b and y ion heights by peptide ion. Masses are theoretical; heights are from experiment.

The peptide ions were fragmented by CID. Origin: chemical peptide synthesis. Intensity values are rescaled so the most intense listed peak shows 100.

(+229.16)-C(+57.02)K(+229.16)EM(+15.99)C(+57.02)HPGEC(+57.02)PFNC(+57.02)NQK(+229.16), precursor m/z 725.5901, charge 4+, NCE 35
> MZ=1141.488; h=2; ion=b14^2+
> MZ=1136.572; h=4; ion=y7
> MZ=1061.473; h=19; ion=b13^2+
> MZ=1039.519; h=2; ion=y6
> MZ=1012.426; h=1; ion=y14^2+
> MZ=1004.451; h=11; ion=b12^2+
> MZ=892.451; h=16; ion=y5
> MZ=882.391; h=21; ion=b10^2+
> MZ=876.501; h=3; ion=b3
> MZ=858.893; h=2; ion=y12^2+
> MZ=842.028; h=27; ion=b16^3+
> MZ=837.386; h=33; ion=y16^3+
> MZ=802.375; h=13; ion=b9^2+
> MZ=799.342; h=39; ion=b15^3+
> MZ=790.363; h=22; ion=y11^2+
> MZ=778.408; h=18; ion=y4
> MZ=761.328; h=30; ion=b14^3+
> MZ=737.854; h=1; ion=b8^2+
> MZ=713.326; h=5; ion=y9^2+
> MZ=709.343; h=100; ion=b7^2+
> MZ=707.984; h=76; ion=b13^3+
> MZ=675.286; h=3; ion=y14^3+
> MZ=669.970; h=40; ion=b12^3+
> MZ=660.817; h=80; ion=b6^2+
> MZ=648.805; h=6; ion=y8^2+
> MZ=626.275; h=2; ion=y13^3+
> MZ=620.947; h=5; ion=b11^3+
> MZ=618.377; h=19; ion=y3
> MZ=592.287; h=3; ion=b5^2+
> MZ=588.596; h=40; ion=b10^3+
> MZ=568.790; h=12; ion=y7^2+
> MZ=535.253; h=9; ion=b9^3+
> MZ=504.334; h=15; ion=y2
> MZ=492.238; h=2; ion=b8^3+
> MZ=473.231; h=3; ion=b7^3+
> MZ=446.729; h=4; ion=y5^2+
> MZ=440.880; h=1; ion=b6^3+
> MZ=438.754; h=3; ion=b3^2+
> MZ=390.201; h=2; ion=b1
> MZ=389.708; h=3; ion=y4^2+
> MZ=376.276; h=17; ion=y1

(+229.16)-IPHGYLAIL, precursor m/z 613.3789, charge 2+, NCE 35
> MZ=981.572; h=3; ion=b7
> MZ=910.535; h=1; ion=b6
> MZ=883.504; h=2; ion=y8
> MZ=797.451; h=2; ion=b5
> MZ=577.366; h=3; ion=b3
> MZ=547.832; h=48; ion=b8^2+
> MZ=491.290; h=100; ion=b7^2+
> MZ=455.771; h=25; ion=b6^2+
> MZ=442.255; h=4; ion=y8^2+
> MZ=399.229; h=6; ion=b5^2+
> MZ=343.254; h=2; ion=b1
> MZ=317.697; h=2; ion=b4^2+

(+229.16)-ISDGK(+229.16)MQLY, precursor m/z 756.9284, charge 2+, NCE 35
> MZ=1170.603; h=26; ion=y8
> MZ=1090.633; h=3; ion=b6
> MZ=1083.571; h=8; ion=y7
> MZ=968.544; h=97; ion=y6
> MZ=959.593; h=3; ion=b5
> MZ=911.522; h=1; ion=y5
> MZ=666.391; h=63; ion=b8^2+
> MZ=609.849; h=63; ion=b7^2+
> MZ=602.335; h=2; ion=b4
> MZ=554.264; h=3; ion=y4
> MZ=545.313; h=100; ion=b3
> MZ=480.300; h=8; ion=b5^2+
> MZ=430.286; h=5; ion=b2
> MZ=343.254; h=13; ion=b1

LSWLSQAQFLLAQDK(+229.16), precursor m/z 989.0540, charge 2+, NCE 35
> MZ=1601.832; h=11; ion=b14
> MZ=1590.905; h=3; ion=y12
> MZ=1486.805; h=9; ion=b13
> MZ=1477.821; h=31; ion=y11
> MZ=1390.789; h=15; ion=y10
> MZ=1358.747; h=16; ion=b12
> MZ=1287.710; h=21; ion=b11
> MZ=1262.731; h=47; ion=y9
> MZ=1191.693; h=44; ion=y8
> MZ=1174.625; h=32; ion=b10
> MZ=1063.635; h=64; ion=y7
> MZ=1061.542; h=16; ion=b9
> MZ=932.512; h=19; ion=y14^2+
> MZ=916.567; h=63; ion=y6
> MZ=914.473; h=21; ion=b8
> MZ=888.996; h=14; ion=y13^2+
> MZ=803.482; h=84; ion=y5
> MZ=795.956; h=5; ion=y12^2+
> MZ=786.414; h=11; ion=b7
> MZ=739.414; h=4; ion=y11^2+
> MZ=715.377; h=7; ion=b6
> MZ=695.898; h=2; ion=y10^2+
> MZ=690.398; h=100; ion=y4
> MZ=619.361; h=45; ion=y3
> MZ=596.350; h=2; ion=y8^2+
> MZ=587.319; h=3; ion=b5
> MZ=532.321; h=2; ion=y7^2+
> MZ=500.287; h=4; ion=b4
> MZ=491.303; h=20; ion=y2
> MZ=387.203; h=4; ion=b3
> MZ=376.276; h=43; ion=y1

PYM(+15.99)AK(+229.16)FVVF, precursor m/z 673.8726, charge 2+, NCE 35
> MZ=1086.622; h=2; ion=y7
> MZ=1082.591; h=4; ion=b7
> MZ=983.522; h=7; ion=b6
> MZ=939.586; h=4; ion=y6
> MZ=868.549; h=3; ion=y5
> MZ=836.454; h=6; ion=b5
> MZ=625.346; h=2; ion=y8^2+
> MZ=591.333; h=90; ion=b8^2+
> MZ=543.815; h=4; ion=y7^2+
> MZ=541.799; h=100; ion=b7^2+
> MZ=511.292; h=2; ion=y4
> MZ=492.265; h=24; ion=b6^2+
> MZ=479.196; h=4; ion=b4
> MZ=470.297; h=2; ion=y6^2+
> MZ=418.731; h=25; ion=b5^2+
> MZ=408.159; h=6; ion=b3
> MZ=364.223; h=8; ion=y3
> MZ=265.155; h=2; ion=y2
> MZ=261.123; h=2; ion=b2

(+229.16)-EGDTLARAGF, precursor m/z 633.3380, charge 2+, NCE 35
> MZ=907.463; h=19; ion=y9
> MZ=850.442; h=3; ion=y8
> MZ=816.430; h=15; ion=b6
> MZ=745.393; h=22; ion=b5
> MZ=735.415; h=93; ion=y7
> MZ=550.799; h=10; ion=b9^2+
> MZ=531.261; h=100; ion=b3
> MZ=522.288; h=6; ion=b8^2+
> MZ=521.283; h=4; ion=y5
> MZ=486.769; h=36; ion=b7^2+
> MZ=450.246; h=3; ion=y4
> MZ=416.234; h=3; ion=b2
> MZ=359.213; h=10; ion=b1
> MZ=294.145; h=1; ion=y3
> MZ=223.108; h=2; ion=y2